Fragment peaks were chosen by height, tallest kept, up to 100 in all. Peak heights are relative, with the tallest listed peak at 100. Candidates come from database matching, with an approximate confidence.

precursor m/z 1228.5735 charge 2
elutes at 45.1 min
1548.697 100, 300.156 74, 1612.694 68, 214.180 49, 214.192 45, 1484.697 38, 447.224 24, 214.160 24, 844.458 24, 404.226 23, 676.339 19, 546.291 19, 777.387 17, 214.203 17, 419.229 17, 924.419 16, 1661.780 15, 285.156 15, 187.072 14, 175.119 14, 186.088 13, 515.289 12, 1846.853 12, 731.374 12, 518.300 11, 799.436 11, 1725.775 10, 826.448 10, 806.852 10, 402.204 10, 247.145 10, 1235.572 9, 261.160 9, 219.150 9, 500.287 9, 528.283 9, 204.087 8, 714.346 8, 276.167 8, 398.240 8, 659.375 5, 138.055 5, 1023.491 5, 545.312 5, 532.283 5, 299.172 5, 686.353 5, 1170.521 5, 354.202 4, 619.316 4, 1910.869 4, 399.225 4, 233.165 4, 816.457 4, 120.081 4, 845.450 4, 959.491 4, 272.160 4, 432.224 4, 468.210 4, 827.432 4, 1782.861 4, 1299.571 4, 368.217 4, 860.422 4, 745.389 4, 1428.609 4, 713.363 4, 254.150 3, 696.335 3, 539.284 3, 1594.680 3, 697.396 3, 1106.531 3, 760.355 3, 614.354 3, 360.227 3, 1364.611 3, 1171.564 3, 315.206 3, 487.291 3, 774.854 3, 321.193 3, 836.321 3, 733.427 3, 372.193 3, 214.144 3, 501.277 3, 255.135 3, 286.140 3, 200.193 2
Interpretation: GELFVGQLPSEEM[Oxidation]VM[Oxidation]TGSQGATR [near certain]
Modified residues: oxidation on M13 and oxidation on M15 | Precursor error: -1.4 ppm | Explained intensity: 68% | Cleavages seen: 18 of 22 | Taxon: Homo sapiens | Observed mass: 2455.132 Da
Explained peaks:
120.081  immonium F
175.119  y1
186.088  internal GQ
187.072  b2
219.150  internal FV-28
233.165  internal LF-28
247.145  internal FV
261.160  internal LF
272.160  a3
276.167  y2
285.156  internal VGQ
299.172  internal GQL
300.156  b3
360.227  internal LFV
398.240  internal VGQL
404.226  y4
419.229  a4
432.224  internal FVGQ
447.224  b4
518.300  a5
528.283  b5-18
532.283  y5
546.291  b5
619.316  y6
676.339  y7
713.363  b7-18
714.346  b7-17
731.374  b7
760.355  y8-17
774.854  y15-64^2+
777.387  y8
806.852  y15^2+
816.457  a8
826.448  b8-18
827.432  b8-17
844.458  b8
860.422  y9-64
924.419  y9
959.491  y10-64
1023.491  y10
1106.531  y11-64
1170.521  y11
1235.572  y12-64
1299.571  y12
1364.611  y13-64
1428.609  y13
1548.697  y15-64
1594.680  y15-18
1612.694  y15
1661.780  y16-64
1725.775  y16
1846.853  y18-64
1910.869  y18

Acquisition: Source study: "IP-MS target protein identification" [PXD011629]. Digestion of the proteins employed trypsin. Ion dissociation was performed by HCD.